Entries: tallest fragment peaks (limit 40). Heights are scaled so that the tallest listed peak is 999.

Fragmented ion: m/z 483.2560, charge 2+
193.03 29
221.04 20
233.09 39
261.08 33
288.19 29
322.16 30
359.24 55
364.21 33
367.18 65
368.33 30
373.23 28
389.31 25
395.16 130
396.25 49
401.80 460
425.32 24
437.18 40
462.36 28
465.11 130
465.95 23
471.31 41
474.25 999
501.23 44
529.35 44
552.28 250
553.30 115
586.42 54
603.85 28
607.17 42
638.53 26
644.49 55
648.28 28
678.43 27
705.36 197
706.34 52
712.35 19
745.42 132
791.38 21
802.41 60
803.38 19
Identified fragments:
193.03 a2
221.04 b2
288.19 y2
322.16 b3
359.24 y3
373.23 y7^2
437.18 b4
474.25 precursor-H2O^2
529.35 y5
644.49 y6
678.43 b7
745.42 y7
791.38 b8
Candidate: GYTDGLALR
Match probability: 99%
Lower-ranked matches: none found
Modified residues: none; Chemical formula: C42H68N12O14; Calculated mass: 964.4978 Da; Mass error: -0.4 ppm; Bonds covered: 6 of 8; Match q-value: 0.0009; Order not fixed by the main ion series: G1-Y2, G5-L6

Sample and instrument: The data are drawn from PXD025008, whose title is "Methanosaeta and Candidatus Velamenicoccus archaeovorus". Sample conditions: run type: fraction series; organism: Methanosaeta and Candidatus Velamenicoccus archaeovorus (enrichment culture); material: cells; medium: methanogenic medium with limonene as carbon source; extract: 10 000 S pellet (10kS cells); fraction: gel slice 01. The protease used was trypsin. Measured on LTQ Orbitrap Velos (CID). Fragments were measured at unit resolution, so match them within 0.5 m/z.